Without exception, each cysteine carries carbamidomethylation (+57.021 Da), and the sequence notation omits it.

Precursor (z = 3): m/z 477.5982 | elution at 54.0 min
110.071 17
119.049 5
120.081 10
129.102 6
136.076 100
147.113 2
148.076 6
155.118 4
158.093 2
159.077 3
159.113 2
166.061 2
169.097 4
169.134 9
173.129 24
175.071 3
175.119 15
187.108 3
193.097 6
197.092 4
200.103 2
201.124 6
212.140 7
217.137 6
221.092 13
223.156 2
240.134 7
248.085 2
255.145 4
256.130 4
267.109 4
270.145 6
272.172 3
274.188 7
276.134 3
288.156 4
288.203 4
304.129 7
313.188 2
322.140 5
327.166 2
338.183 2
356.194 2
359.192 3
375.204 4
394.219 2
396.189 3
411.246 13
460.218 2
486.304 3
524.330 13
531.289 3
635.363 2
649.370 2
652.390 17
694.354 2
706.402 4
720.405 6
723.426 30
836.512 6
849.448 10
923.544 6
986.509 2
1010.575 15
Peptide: YGTVSSIAQLHVR [confident]
Formula: C63H103N19O19 | Monoisotopic mass: 1429.7678 Da | Protein match: Myopalladin (MYPN, Q86TC9) | Order taken from the database: Y1-G2
Annotation: Imm-Y at 136.076, y6 at 723.426, internal-TV-CO at 173.129, y5 at 652.390, Imm-H at 110.071, y9 at 1010.575, y1 at 175.119, y3 at 411.246, y4 at 524.330, b2 at 221.092, b3-H2O at 304.129, y2 at 274.188, y8 at 923.544, internal-TV at 201.124, internal-TVS-H2O at 270.145, a2 at 193.097, y7 at 836.512, b3 at 322.140, internal-VS-H2O at 169.097, internal-TVS at 288.156, y6-NH3 at 706.402, internal-SS at 175.071, internal-GT at 159.077, internal-VS at 187.108, internal-SSIA at 359.192, internal-AQ at 200.103, internal-VS-CO at 159.113, y1-NH3 at 158.093, y3-NH3 at 394.219, y5-NH3 at 635.363, internal-IAQ at 313.188

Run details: The origin of the sample is Homo sapiens. Proteins were digested with trypsin. Note that fragmentation was by HCD.